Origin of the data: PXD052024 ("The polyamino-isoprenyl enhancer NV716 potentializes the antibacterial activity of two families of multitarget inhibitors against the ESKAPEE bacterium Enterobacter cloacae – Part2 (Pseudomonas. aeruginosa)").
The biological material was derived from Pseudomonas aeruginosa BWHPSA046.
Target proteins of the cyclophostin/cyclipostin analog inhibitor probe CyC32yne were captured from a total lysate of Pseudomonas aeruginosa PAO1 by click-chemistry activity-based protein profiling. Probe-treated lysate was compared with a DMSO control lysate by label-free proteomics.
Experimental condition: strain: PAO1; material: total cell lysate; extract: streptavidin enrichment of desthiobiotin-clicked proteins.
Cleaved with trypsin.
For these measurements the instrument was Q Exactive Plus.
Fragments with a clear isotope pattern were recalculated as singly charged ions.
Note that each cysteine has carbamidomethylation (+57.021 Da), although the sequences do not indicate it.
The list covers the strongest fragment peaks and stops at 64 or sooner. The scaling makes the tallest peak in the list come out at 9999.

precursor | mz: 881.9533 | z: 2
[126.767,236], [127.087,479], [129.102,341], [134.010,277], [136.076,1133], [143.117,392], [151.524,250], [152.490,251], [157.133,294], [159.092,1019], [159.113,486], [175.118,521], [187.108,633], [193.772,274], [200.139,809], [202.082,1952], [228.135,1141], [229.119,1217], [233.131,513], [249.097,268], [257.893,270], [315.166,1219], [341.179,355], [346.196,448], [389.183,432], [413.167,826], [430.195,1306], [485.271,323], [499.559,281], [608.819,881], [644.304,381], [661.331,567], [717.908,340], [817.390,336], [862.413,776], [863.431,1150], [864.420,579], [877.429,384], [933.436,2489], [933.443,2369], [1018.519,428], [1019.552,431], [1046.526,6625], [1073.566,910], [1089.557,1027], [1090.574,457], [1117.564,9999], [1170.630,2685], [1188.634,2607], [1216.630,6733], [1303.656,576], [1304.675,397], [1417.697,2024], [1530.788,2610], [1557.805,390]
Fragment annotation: {"159.11": "int. VS-28", "187.11": "int. VS", "200.14": "int. NL-28", "202.08": "int. SN", "228.14": "int. NL", "229.12": "int. LD", "315.17": "int. SNL", "346.20": "y3", "430.20": "int. SNLD", "608.82": "b11(2+)", "644.30": "b5-17", "661.33": "b5", "862.41": "b7", "933.44": "b8", "1046.53": "b9", "1117.56": "b10", "1188.63": "a11", "1216.63": "b11", "1303.66": "b12", "1417.70": "b13", "1530.79": "b14"}
Proposed peptide: RDFIESNALAVSNLDV (prob. 0.99)
Modifications: none; Formula: C76H123N21O27; Cleavages seen: 9 of 15; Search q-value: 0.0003; Source protein: DNA gyrase subunit B (gyrB, Q9I7C2); Protein positions: 791-806; Species: Pseudomonas aeruginosa